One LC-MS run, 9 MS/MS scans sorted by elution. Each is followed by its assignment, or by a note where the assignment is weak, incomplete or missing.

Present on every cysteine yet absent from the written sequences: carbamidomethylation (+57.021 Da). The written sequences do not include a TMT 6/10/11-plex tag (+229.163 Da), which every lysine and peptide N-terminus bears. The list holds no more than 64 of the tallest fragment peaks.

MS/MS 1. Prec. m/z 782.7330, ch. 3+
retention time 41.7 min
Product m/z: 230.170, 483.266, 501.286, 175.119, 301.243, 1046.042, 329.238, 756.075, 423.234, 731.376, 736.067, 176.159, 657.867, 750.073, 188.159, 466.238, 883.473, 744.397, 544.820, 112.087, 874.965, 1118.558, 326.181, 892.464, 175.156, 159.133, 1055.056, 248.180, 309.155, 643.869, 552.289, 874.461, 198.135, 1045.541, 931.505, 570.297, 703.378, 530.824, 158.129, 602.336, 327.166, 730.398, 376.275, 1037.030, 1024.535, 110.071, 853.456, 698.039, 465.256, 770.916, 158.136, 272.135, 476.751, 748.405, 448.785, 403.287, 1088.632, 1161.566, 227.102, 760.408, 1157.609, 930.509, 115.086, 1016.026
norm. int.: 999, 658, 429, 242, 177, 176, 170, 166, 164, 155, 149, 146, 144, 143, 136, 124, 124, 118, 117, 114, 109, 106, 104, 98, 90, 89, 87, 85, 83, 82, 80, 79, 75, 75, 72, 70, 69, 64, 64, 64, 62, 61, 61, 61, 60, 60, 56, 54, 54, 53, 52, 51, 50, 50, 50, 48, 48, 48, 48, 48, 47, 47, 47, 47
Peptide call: VGDTEKPEPERS[Phospho]PPNR
ID confidence: 99%
Modifications: phosphorylation on S12
Monoisotopic mass: 2345.1782 Da
Mass error: -0.5 ppm
Explained intensity: 57%
Cleavages seen: 9 of 15
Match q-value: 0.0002
Protein's organism: Homo sapiens
Fragment annotation: y1 at 175.119 | y4 at 483.266 | b1 at 329.238 | b3 at 501.286 | b4 at 602.336 | b5 at 731.376 | b6 at 1088.632 | b6^2 at 544.820 | b8^2 at 657.867 | b10^2 at 770.916 | y2-NH3 at 272.135 | y4-H2O at 465.256 | y4-NH3 at 466.238 | y5-H3PO4 at 552.289 | y13-H3PO4^2 at 874.461 | b12-H3PO4^2 at 883.473 | a1 at 301.243 | a5 at 703.378 | parent-H3PO4^3 at 750.073 | int(PPN) at 309.155 | Imm-R-NH3 at 112.087 | cleaved tag at 230.170 | y13-H3PO4^2 13C at 874.965

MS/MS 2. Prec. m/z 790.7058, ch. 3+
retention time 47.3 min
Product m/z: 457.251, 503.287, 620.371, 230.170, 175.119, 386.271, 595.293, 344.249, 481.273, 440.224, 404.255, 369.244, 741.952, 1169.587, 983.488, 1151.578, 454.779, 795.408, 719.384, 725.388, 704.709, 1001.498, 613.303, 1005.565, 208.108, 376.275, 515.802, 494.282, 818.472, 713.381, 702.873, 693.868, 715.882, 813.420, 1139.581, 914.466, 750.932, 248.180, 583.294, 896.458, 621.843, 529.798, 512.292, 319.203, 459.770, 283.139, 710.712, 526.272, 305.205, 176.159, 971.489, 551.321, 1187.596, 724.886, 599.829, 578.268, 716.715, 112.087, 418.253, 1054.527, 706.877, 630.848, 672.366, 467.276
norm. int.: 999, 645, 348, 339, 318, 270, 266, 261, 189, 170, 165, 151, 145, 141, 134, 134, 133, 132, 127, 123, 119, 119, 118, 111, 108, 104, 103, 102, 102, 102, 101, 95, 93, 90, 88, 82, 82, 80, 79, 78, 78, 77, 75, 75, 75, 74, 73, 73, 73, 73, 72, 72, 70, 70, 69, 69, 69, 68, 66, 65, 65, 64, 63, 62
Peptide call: RPPGPTTS[Phospho]PASTSLSS[Phospho]PGQR
ID confidence: 60%
Alternative assignments: RPPGPTT[Phospho]SPASTSLSS[Phospho]PGQR 35%
Too few site-determining ions to place the modification firmly.
Protein's organism: Homo sapiens
Fragment annotation (best match): y1 at 175.119 | y4 at 457.251 | b1 at 386.271 | b4^2 at 319.203 | b6^2 at 418.253 | y4-NH3 at 440.224 | y5-H3PO4 at 526.272 | y6-H3PO4 at 613.303 | y8-H3PO4 at 813.420 | y9-H3PO4 at 914.466 | y10-H3PO4 at 1001.498 | y12-H3PO4 at 1169.587 | b4-NH3 at 620.371 | b6-NH3 at 818.472 | b7-H2O^2 at 459.770 | b8-H3PO4 at 1005.565 | b8-H3PO4^2 at 503.287 | b11-H3PO4^2 at 630.848 | b13-H3PO4^2 at 724.886 | int(PGQ) at 283.139 | Imm-R-NH3 at 112.087 | cleaved tag at 230.170

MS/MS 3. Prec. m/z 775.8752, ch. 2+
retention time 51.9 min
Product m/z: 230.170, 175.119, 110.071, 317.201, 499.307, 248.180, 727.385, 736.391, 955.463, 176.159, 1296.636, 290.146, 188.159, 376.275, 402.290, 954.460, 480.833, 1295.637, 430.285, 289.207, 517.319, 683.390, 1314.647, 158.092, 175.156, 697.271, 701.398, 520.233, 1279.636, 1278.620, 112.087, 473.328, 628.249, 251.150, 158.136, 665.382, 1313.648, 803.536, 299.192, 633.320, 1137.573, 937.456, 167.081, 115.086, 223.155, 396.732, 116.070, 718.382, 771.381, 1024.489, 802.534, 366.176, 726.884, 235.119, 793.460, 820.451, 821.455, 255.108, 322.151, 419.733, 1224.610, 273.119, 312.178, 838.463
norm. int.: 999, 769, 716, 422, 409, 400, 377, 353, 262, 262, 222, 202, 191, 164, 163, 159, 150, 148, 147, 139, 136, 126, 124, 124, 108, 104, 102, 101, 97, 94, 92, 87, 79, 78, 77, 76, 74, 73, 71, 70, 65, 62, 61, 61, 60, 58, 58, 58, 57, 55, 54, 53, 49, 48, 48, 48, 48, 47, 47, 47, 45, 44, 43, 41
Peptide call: SLS[Phospho]PSHLTEDR
ID confidence: 80%
Alternative assignments: SLSPS[Phospho]HLTEDR 10%; SLSPSHLT[Phospho]EDR 5%
Too few site-determining ions to place the modification firmly.
Protein's organism: Homo sapiens
Fragment annotation (best match): y1 at 175.119 | y2 at 290.146 | y4 at 520.233 | y5 at 633.320 | y8 at 954.460 | b1 at 317.201 | b2 at 430.285 | y1-NH3 at 158.092 | y2-NH3 at 273.119 | b3-H3PO4 at 499.307 | b5-H3PO4 at 683.390 | b6-H3PO4 at 820.451 | a1 at 289.207 | a2 at 402.290 | parent-H3PO4^2 at 726.884 | int(PSH) at 322.151 | Imm-H at 110.071 | Imm-R-NH3 at 112.087 | cleaved tag at 230.170 | b6-H3PO4 13C at 821.455

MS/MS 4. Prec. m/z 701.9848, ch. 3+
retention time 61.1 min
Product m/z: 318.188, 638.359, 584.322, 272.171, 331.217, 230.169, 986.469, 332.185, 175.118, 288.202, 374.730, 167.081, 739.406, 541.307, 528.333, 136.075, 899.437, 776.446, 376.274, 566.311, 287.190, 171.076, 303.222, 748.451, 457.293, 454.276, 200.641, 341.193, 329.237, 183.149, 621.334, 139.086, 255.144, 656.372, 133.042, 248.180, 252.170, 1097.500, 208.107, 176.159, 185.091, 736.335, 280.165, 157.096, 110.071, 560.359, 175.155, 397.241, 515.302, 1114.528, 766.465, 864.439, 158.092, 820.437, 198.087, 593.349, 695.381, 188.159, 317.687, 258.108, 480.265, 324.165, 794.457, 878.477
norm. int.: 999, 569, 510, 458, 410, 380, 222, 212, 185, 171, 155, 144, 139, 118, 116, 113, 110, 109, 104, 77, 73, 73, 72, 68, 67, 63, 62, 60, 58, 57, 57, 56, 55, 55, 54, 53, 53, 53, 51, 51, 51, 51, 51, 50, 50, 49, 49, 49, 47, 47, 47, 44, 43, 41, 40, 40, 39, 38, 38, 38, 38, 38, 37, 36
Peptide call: TPSS[Phospho]PLQSCTPSLS[Phospho]PR
ID confidence: 98%
Modifications: phosphorylation on S4 and phosphorylation on S14
Monoisotopic mass: 2102.9312 Da
Mass error: +0.7 ppm
Explained intensity: 51%
Cleavages seen: 5 of 15
Protein's organism: Homo sapiens
Fragment annotation: y1 at 175.118 | y2 at 272.171 | y6 at 736.335 | b1 at 331.217 | b3 at 515.302 | y1-NH3 at 158.092 | y2-NH3 at 255.144 | y3-H3PO4 at 341.193 | y4-H3PO4 at 454.276 | y5-H3PO4 at 541.307 | y6-H3PO4 at 638.359 | y7-H3PO4 at 739.406 | y8-H3PO4 at 899.437 | y9-H3PO4 at 986.469 | y10-H3PO4 at 1114.528 | b4-H3PO4 at 584.322 | b6-H3PO4 at 794.457 | a1 at 303.222 | int(PS-CO) at 157.096 | int(PS-H2O) at 167.081 | int(PS) at 185.091 | Imm-C(cam) at 133.042 | cleaved tag at 230.169

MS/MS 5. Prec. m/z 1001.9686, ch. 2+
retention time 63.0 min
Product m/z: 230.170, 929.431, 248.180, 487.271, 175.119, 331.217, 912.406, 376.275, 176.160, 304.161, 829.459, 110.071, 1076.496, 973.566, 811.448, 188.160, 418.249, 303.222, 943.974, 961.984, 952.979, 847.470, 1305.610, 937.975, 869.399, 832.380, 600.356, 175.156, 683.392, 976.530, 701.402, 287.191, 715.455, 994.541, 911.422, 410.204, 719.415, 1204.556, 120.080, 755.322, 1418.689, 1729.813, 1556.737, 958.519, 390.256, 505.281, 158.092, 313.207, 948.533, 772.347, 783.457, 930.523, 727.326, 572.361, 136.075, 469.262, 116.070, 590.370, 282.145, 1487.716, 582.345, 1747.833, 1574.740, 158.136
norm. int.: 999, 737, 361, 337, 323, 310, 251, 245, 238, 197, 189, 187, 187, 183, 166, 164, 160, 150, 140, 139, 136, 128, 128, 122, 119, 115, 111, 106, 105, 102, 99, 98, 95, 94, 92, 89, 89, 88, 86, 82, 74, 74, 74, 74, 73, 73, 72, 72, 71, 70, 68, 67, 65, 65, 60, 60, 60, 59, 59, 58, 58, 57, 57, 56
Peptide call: TSS[Phospho]LTQFPPSQSEER
ID confidence: 95%
Modifications: phosphorylation on S3
Monoisotopic mass: 2001.9248 Da
Mass error: -1.1 ppm
Explained intensity: 57%
Cleavages seen: 10 of 14
Protein's organism: Homo sapiens
Fragment annotation: y1 at 175.119 | y2 at 304.161 | y7 at 832.380 | y8 at 929.431 | y9 at 1076.496 | y10 at 1204.556 | y11 at 1305.610 | y12 at 1418.689 | b1 at 331.217 | b2 at 418.249 | y1-NH3 at 158.092 | y8-H2O at 911.422 | y8-NH3 at 912.406 | y13-H3PO4 at 1487.716 | y14-H3PO4 at 1574.740 | b3-H3PO4 at 487.271 | b4-H3PO4 at 600.356 | b5-H3PO4 at 701.402 | b6-H3PO4 at 829.459 | b7-H3PO4 at 976.530 | a1 at 303.222 | a2 at 390.256 | parent-H3PO4^2 at 952.979 | int(PPS) at 282.145 | int(PPSQ) at 410.204 | Imm-F at 120.080 | cleaved tag at 230.170

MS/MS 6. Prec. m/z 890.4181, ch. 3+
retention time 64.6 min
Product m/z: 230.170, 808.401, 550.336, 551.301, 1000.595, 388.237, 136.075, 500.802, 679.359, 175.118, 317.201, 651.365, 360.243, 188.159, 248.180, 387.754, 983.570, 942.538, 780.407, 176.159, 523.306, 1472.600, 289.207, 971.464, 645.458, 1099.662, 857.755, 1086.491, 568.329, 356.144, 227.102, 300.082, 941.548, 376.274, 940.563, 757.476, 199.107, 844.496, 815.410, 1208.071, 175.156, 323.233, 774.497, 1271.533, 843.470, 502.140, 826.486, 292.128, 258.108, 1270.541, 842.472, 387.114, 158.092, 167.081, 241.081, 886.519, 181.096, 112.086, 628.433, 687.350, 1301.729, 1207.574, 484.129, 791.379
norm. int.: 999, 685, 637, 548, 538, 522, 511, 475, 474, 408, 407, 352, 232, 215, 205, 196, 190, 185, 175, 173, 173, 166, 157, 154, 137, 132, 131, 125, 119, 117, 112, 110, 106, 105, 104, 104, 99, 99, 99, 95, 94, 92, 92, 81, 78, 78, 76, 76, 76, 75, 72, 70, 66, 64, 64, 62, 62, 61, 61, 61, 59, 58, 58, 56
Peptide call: SAYQEYDS[Phospho]DSDVPEELKR
ID confidence: 98%
Modifications: phosphorylation on S8
Monoisotopic mass: 2668.2311 Da
Mass error: +0.5 ppm
Explained intensity: 80%
Cleavages seen: 13 of 17
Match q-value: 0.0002
Protein's organism: Homo sapiens
Fragment annotation: y1 at 175.118 | y3 at 645.458 | y3^2 at 323.233 | y4 at 774.497 | y4^2 at 387.754 | y6 at 1000.595 | y6^2 at 500.802 | y7 at 1099.662 | y7^2 at 550.336 | y9 at 1301.729 | y9^2 at 651.365 | b1 at 317.201 | b2 at 388.237 | b3 at 551.301 | b4 at 679.359 | b5 at 808.401 | b6 at 971.464 | b7 at 1086.491 | y1-NH3 at 158.092 | y3-NH3 at 628.433 | y4-NH3 at 757.476 | y5-NH3 at 886.519 | y6-NH3 at 983.570 | b5-NH3 at 791.379 | b9-H3PO4 at 1270.541 | b11-H3PO4 at 1472.600 | a1 at 289.207 | a2 at 360.243 | a3 at 523.306 | a5 at 780.407 | parent-H3PO4^3 at 857.755 | int(PE-CO) at 199.107 | int(PE) at 227.102 | int(QE) at 258.108 | int(YQ) at 292.128 | int(PEE) at 356.144 | int(PEELK) at 826.486 | Imm-R-NH3 at 112.086 | Imm-Y at 136.075 | cleaved tag at 230.170

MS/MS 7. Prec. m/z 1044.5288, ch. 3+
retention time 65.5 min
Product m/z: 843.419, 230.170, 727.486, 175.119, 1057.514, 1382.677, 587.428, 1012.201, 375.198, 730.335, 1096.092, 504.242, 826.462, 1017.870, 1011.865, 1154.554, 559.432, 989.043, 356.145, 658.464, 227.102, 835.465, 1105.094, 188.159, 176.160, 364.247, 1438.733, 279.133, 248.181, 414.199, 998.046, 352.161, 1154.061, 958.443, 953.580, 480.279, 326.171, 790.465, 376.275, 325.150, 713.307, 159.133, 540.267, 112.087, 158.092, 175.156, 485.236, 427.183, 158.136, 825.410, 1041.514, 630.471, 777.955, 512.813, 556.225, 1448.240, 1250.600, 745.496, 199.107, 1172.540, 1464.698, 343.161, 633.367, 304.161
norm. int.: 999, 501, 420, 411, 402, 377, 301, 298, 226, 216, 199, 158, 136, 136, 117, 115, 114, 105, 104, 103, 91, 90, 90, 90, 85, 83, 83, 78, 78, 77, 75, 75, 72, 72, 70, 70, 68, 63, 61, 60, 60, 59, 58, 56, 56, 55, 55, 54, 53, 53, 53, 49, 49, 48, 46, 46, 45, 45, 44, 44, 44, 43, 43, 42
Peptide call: KAS[Phospho]PEAASTPRDPIDVDLPEEAER
ID confidence: 98%
Modifications: phosphorylation on S3
Monoisotopic mass: 3130.5589 Da
Mass error: +1.8 ppm
Explained intensity: 78%
Cleavages seen: 13 of 23
Protein's organism: Homo sapiens
Fragment annotation: y1 at 175.119 | y2 at 304.161 | y3 at 375.198 | y4 at 504.242 | y6 at 730.335 | y7 at 843.419 | y8 at 958.443 | y9 at 1057.514 | y10 at 1172.540 | y12 at 1382.677 | y21^2 at 1154.061 | b1 at 587.428 | b2 at 658.464 | y1-NH3 at 158.092 | y6-NH3 at 713.307 | y7-H2O at 825.410 | b3-H3PO4 at 727.486 | b3-H3PO4^2 at 364.247 | b5-H3PO4 at 953.580 | b6-H3PO4^2 at 512.813 | b12-H3PO4^2 at 826.462 | b15-H3PO4^2 at 989.043 | b17-H3PO4^2 at 1096.092 | a1 at 559.432 | a2 at 630.471 | parent-H3PO4^3 at 1011.865 | int(TP) at 199.107 | int(PE) at 227.102 | int(DPI) at 326.171 | int(PEE) at 356.145 | int(PEEA) at 427.183 | int(PIDVD) at 540.267 | int(PEEAE) at 556.225 | Imm-R-NH3 at 112.087 | cleaved tag at 230.170 | parent-H3PO4^3 13C at 1012.201 | y21^2 13C at 1154.554

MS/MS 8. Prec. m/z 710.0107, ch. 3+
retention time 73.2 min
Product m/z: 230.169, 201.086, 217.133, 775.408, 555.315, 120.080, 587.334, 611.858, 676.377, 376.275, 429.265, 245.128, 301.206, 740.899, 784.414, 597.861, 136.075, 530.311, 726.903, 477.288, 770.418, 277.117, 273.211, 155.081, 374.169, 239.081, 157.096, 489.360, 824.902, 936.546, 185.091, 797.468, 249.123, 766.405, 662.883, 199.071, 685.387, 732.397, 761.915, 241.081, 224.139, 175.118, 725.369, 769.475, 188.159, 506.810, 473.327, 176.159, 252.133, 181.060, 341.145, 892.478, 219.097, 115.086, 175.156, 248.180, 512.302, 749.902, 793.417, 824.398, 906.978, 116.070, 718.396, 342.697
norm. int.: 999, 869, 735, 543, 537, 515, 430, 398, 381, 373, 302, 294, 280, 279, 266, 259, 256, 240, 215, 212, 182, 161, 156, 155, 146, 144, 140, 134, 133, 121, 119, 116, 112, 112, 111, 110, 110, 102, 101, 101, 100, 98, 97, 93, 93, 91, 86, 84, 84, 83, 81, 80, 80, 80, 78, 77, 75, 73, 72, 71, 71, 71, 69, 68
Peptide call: AQTGPLRSS[Phospho]LEESPFEA
ID confidence: 70%
Alternative assignments: AQTGPLRS[Phospho]SLEESPFEA 25%
Too few site-determining ions to place the modification firmly.
Protein's organism: Homo sapiens
Fragment annotation (best match): y2 at 219.097 | b1 at 301.206 | b2 at 429.265 | b3 at 530.311 | b4 at 587.334 | b6 at 797.468 | b7^2 at 477.288 | b11^2 at 725.369 | y2-H2O at 201.086 | b3-H2O at 512.302 | b7-NH3 at 936.546 | b9-H3PO4^2 at 555.315 | b10-H3PO4^2 at 611.858 | b11-H3PO4^2 at 676.377 | b12-H3PO4^2 at 740.899 | b13-H3PO4^2 at 784.414 | b13-H2O^2 at 824.398 | a1 at 273.211 | a6 at 769.475 | int(GP) at 155.081 | int(SP-CO) at 157.096 | int(SP) at 185.091 | int(PF-CO) at 217.133 | int(PF) at 245.128 | int(FE-CO) at 249.123 | int(FE) at 277.117 | int(PFE) at 374.169 | Imm-F at 120.080 | cleaved tag at 230.169 | b13-H2O^2 13C at 824.902

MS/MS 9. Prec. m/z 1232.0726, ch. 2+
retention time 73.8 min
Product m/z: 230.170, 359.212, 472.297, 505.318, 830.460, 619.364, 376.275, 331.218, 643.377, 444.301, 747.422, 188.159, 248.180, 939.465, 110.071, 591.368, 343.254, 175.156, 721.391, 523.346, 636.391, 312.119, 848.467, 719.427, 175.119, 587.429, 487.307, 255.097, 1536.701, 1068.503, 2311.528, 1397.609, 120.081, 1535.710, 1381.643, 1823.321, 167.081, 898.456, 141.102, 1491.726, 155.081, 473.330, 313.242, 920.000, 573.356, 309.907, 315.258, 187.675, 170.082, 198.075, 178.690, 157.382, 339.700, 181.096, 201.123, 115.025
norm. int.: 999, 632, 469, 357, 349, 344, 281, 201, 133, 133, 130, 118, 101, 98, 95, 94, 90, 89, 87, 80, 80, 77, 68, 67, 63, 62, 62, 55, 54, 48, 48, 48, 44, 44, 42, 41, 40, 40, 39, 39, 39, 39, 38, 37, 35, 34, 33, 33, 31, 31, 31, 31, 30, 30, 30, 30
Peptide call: ELFQT[Phospho]PGPSEESMTDEK
ID confidence: 98%
Modifications: phosphorylation on T5
Monoisotopic mass: 2462.1330 Da
Mass error: -0.9 ppm
Explained intensity: 71%
Cleavages seen: 11 of 16
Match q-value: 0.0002
Protein's organism: Homo sapiens
Fragment annotation: y1 at 376.275 | y2 at 505.318 | y4 at 721.391 | y6 at 939.465 | y7 at 1068.503 | y10 at 1381.643 | y12 at 1535.710 | b1 at 359.212 | b2 at 472.297 | b3 at 619.364 | b4 at 747.422 | y2-H2O at 487.307 | b5-H3PO4 at 830.460 | a1 at 331.218 | a2 at 444.301 | a3 at 591.368 | a4 at 719.427 | int(PG) at 155.081 | Imm-F at 120.081 | cleaved tag at 230.170 | y12 13C at 1536.701

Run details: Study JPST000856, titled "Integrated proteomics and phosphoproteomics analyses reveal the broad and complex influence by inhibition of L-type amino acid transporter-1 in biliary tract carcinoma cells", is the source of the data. The material is from Homo sapiens. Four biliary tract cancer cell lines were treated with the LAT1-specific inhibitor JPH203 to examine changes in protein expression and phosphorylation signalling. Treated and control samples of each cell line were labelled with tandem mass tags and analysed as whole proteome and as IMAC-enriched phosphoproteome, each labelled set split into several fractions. Conditions of this sample: strain: KKU-213; material: biliary tract cancer cells; extract: IMAC phosphopeptide enrichment. Digestion protease: trypsin. What were the spectra measured on? Q Exactive.